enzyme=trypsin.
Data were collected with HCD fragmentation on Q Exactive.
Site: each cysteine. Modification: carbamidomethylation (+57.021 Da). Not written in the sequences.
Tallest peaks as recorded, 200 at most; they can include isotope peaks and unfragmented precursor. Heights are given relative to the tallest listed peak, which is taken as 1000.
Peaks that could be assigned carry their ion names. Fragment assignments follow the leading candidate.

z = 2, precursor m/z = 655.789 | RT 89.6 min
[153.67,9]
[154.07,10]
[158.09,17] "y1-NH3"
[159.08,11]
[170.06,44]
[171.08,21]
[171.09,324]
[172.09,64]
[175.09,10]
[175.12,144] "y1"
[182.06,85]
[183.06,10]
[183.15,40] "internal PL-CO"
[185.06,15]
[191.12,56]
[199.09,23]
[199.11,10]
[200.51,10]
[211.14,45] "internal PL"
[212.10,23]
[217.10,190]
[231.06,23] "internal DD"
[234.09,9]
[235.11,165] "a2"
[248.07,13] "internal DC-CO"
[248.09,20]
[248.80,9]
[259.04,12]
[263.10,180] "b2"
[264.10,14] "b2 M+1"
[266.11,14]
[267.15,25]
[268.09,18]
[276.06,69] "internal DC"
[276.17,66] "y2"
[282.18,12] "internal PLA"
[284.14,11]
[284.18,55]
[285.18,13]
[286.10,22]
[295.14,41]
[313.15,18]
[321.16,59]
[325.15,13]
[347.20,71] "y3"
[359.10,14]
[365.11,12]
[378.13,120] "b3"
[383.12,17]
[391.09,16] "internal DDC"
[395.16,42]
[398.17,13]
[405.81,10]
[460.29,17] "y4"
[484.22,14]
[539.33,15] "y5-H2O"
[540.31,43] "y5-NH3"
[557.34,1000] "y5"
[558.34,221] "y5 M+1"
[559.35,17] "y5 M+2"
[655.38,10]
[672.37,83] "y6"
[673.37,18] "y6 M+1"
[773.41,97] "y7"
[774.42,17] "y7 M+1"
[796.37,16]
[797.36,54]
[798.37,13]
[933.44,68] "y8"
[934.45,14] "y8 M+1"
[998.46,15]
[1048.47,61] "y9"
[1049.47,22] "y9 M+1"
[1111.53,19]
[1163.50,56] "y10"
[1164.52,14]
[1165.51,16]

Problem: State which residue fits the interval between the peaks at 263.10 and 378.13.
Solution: Gap 115.03: aspartate (D), residue mass 115.03.

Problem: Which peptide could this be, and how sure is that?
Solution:
  FDDCTDPLATR (0.99)

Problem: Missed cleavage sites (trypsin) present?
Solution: No site was missed.

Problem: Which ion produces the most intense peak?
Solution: The ion y5 gives the peak at m/z 557.34; it corresponds to the last 5 residues (PLATR), charge 1+.

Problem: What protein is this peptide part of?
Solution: Probable ATP-dependent RNA helicase DHX35 (Dhx35, A2ACQ1), residues 138 to 148.